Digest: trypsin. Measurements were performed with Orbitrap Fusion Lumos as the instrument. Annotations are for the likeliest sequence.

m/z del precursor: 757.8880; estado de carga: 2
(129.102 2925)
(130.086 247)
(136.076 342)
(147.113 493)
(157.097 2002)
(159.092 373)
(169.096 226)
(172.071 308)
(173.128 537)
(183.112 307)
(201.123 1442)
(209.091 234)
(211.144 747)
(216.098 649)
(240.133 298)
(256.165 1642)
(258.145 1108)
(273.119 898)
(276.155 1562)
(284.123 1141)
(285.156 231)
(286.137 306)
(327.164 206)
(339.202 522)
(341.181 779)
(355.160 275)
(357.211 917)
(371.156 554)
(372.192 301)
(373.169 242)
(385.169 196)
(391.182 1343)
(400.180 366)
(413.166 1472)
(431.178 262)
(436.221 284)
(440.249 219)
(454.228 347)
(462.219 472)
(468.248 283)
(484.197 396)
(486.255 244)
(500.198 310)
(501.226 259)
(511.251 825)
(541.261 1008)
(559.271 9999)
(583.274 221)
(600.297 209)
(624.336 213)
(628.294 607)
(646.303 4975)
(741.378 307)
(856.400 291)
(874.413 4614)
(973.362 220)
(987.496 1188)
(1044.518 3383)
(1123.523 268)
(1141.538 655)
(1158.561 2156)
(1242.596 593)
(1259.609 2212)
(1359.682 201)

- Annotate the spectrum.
  y1 +K 147.113, y2 +E 276.155, y3 +D 391.182, y4 +A 462.219, y5 +P 559.271, y6 +S 646.303, y8 +DL 874.413, y9 +L 987.496, y10 +G 1044.518, y11 +N 1158.561, y12 +T 1259.609, b2 +GV 157.097, b3 +V 256.165, b4 +T 357.211, y1-NH3 130.086, y2-H2O 258.145, y3-H2O 373.169, y5-H2O 541.261, y6-H2O 628.294, y7-H2O 741.378, y8-H2O 856.400, y11-NH3 1141.538, b4-H2O 339.202, b5-NH3 454.228, b6-NH3 511.251, b7-NH3 624.336, a2 129.102, int PA 169.096, int NG 172.071, int VT-CO 173.128, int VT-H2O 183.112, int VT 201.123, int TN 216.098, int TNG 273.119, int PAD 284.123, int NGL 285.156, int GLD 286.137, int SPAD 371.156, int NGLD 400.180, int PADE 413.166

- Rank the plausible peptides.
  GVVTNGLDLSPADEK
Reliability: confident, 99%

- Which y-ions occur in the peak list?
  y1, y2, y3, y4, y5, y6, y8, y9, y10, y11 and y12.